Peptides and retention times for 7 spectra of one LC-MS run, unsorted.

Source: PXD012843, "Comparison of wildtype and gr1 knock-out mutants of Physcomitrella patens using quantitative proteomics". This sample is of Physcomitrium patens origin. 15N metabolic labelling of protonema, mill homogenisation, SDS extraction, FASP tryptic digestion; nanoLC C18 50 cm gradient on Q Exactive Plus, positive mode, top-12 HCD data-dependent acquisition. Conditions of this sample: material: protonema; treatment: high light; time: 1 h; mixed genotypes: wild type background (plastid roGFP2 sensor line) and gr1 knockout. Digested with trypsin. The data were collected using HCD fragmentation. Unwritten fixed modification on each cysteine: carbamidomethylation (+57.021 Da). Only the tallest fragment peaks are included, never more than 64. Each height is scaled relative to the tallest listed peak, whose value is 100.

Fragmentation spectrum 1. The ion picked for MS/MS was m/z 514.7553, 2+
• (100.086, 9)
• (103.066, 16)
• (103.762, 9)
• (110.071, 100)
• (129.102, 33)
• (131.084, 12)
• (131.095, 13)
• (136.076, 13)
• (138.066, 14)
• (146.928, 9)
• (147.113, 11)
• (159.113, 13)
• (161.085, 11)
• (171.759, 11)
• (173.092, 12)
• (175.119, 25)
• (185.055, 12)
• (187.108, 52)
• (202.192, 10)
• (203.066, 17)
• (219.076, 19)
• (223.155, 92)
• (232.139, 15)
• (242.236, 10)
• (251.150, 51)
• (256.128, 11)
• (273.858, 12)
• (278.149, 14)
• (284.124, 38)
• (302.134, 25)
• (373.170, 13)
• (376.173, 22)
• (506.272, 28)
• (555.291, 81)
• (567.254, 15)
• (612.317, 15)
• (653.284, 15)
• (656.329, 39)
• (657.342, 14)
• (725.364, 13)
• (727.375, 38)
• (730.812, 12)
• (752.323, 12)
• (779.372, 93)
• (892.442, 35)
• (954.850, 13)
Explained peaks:
175.119 → y1 +R
232.139 → y2 +G
555.291 → y5 +PPE
278.149 → y5²⁺
656.329 → y6 +T
727.375 → y7 +A
203.066 → b2 +DS
302.134 → b3 +V
373.170 → b4 +A
185.055 → b2-H2O
284.124 → b3-H2O
779.372 → b8-H2O
Proposed sequence: DSVATPPEGR, 99%
Elution time: 50.1 minutes

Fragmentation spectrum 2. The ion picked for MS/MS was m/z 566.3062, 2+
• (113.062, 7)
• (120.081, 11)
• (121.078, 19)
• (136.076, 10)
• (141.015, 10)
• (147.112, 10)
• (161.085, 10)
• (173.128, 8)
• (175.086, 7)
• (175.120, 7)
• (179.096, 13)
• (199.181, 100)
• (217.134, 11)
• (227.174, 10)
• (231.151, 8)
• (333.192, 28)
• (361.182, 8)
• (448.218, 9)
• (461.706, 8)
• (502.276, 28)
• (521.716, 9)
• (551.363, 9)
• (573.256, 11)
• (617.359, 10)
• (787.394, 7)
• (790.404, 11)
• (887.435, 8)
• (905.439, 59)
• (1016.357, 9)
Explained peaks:
147.112 → y1 +K
333.192 → y2 +W
448.218 → y3 +D
790.404 → y6 +TIQ
905.439 → y7 +D
227.174 → b2 +LI
887.435 → y7-H2O
199.181 → a2
Proposed sequence: LIDTIQDWK, 99%
Elution time: 127.3 minutes

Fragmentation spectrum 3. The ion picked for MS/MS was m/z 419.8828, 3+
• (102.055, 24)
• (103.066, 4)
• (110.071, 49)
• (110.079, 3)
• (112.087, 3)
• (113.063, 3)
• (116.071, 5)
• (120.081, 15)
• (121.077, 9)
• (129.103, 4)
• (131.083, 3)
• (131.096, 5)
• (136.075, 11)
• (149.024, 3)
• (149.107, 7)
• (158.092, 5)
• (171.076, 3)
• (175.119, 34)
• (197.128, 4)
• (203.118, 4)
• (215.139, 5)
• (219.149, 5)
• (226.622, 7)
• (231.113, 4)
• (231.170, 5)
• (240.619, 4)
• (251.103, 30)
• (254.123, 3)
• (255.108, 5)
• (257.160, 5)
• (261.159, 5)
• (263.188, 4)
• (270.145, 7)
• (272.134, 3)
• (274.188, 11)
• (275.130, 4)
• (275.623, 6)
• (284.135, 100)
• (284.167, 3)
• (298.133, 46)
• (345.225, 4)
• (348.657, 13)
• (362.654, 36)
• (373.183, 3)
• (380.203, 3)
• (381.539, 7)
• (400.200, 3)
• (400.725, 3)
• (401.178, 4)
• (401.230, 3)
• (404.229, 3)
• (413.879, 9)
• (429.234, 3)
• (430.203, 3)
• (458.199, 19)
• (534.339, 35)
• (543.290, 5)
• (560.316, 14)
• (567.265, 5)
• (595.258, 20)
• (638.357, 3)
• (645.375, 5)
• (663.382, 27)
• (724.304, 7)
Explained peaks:
175.119 → y1 +R
274.188 → y2 +V
534.339 → y4 +LF
663.382 → y5 +E
400.725 → y6²⁺ +H
429.234 → y7²⁺ +G
381.539 → y9³⁺ +RE
272.134 → b2 +DR
401.178 → b3 +E
458.199 → b4 +G
595.258 → b5 +H
298.133 → b5²⁺
724.304 → b6 +E
362.654 → b6²⁺
158.092 → y1-NH3
257.160 → y2-NH3
404.229 → y3-NH3
645.375 → y5-H2O
254.123 → b2-H2O
255.108 → b2-NH3
373.183 → a3
430.203 → a4
567.265 → a5
413.879 → p-H2O³⁺
261.159 → int LF
102.055 → immonium E
110.071 → immonium H
112.087 → immonium R-NH3
120.081 → immonium F
401.230 → y6²⁺ iso1
Proposed sequence: DREGHELFVR, 99%
Elution time: 55.8 minutes

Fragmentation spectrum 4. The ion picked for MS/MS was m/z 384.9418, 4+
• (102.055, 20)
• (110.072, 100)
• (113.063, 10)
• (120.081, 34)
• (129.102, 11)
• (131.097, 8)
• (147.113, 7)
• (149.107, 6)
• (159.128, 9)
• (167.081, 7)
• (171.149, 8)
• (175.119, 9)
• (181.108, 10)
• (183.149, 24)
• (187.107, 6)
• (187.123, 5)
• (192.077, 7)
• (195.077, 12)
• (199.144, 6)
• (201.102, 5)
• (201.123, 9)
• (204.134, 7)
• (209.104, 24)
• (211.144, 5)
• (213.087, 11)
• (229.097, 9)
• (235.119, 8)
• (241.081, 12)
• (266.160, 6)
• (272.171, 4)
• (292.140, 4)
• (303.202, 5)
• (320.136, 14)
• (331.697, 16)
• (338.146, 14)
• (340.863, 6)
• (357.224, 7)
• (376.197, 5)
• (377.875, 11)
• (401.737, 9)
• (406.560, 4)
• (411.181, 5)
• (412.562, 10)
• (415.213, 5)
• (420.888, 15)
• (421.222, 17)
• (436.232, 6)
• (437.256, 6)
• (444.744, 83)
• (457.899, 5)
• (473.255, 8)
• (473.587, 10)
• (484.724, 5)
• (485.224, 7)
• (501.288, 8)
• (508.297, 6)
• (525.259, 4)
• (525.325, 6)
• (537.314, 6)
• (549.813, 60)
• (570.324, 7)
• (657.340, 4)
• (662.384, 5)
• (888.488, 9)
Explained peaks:
147.113 → y1 +K
204.134 → y2 +G
303.202 → y3 +V
537.314 → y5 +PH
401.737 → y7²⁺ +HK
437.256 → y8²⁺ +A
340.863 → y9³⁺ +F
129.102 → y1-H2O
187.107 → y2-NH3
241.081 → b2-H2O
102.055 → a1
110.072 → immonium H
120.081 → immonium F
Proposed sequence: EEEEFAHKPHVGK, 99%
Elution time: 37.0 minutes

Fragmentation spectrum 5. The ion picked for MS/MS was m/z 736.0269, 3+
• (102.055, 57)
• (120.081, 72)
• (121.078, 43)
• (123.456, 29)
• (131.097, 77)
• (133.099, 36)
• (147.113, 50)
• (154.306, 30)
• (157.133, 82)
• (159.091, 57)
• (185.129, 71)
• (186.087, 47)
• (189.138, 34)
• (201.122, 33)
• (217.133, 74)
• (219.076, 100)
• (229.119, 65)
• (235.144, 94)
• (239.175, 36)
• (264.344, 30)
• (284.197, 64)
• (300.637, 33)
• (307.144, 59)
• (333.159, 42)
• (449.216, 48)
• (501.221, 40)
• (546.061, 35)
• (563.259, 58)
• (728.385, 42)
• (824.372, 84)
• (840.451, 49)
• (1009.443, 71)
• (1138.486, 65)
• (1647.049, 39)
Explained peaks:
147.113 → y1 +K
307.144 → y2 +C
449.216 → y4 +AA
563.259 → y5 +N
824.372 → y7 +NF
1009.443 → y9 +GQ
1138.486 → y10 +E
185.129 → b2 +AL
284.197 → b3 +V
840.451 → b7
157.133 → a2
186.087 → int GQ
201.122 → int VE-CO
229.119 → int VE
102.055 → immonium E
120.081 → immonium F
159.091 → immonium W
Proposed sequence: ALVEQWLEVEGQNFNAACK, 99%
Elution time: 166.3 minutes

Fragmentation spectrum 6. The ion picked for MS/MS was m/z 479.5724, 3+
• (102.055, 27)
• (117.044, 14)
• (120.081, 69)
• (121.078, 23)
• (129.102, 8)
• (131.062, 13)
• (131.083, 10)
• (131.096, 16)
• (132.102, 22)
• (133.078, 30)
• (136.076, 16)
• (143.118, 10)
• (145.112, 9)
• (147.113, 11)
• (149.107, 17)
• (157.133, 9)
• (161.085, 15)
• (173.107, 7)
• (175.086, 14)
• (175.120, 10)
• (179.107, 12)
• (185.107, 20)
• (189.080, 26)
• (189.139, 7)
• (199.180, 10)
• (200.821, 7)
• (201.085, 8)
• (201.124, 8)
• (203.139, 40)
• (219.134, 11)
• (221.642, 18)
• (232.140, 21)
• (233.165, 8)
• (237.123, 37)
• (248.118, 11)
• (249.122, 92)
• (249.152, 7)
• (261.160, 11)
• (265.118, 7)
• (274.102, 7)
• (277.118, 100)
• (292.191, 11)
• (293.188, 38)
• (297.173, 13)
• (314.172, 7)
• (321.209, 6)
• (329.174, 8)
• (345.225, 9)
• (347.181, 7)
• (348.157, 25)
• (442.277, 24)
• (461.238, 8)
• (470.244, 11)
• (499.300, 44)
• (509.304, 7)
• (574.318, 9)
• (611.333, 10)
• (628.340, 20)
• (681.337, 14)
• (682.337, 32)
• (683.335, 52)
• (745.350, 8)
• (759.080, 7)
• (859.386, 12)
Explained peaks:
175.120 → y1 +R
232.140 → y2 +G
345.225 → y3 +I
442.277 → y4 +P
221.642 → y4²⁺
499.300 → y5 +G
628.340 → y6 +E
265.118 → b2 +TY
237.123 → a2
102.055 → immonium E
136.076 → immonium Y
Proposed sequence: TYLSGESAEGPIGR, 99%
Elution time: 97.7 minutes

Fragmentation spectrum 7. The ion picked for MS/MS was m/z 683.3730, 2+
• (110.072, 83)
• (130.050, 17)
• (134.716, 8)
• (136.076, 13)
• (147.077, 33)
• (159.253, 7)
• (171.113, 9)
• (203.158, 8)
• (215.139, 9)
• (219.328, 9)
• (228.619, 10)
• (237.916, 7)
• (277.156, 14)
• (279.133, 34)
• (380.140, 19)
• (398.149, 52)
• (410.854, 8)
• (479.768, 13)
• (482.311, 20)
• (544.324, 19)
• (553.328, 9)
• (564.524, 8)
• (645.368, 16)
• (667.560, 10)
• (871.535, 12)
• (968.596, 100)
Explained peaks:
482.311 → y4
645.368 → y5 +Y
871.535 → y7 +LL
968.596 → y8 +P
553.328 → y9²⁺ +H
398.149 → b3 +MEH
380.140 → b3-H2O
277.156 → int LY
110.072 → immonium H
136.076 → immonium Y
Proposed sequence: MEHPLLYPLPR, 99%
Elution time: 122.3 minutes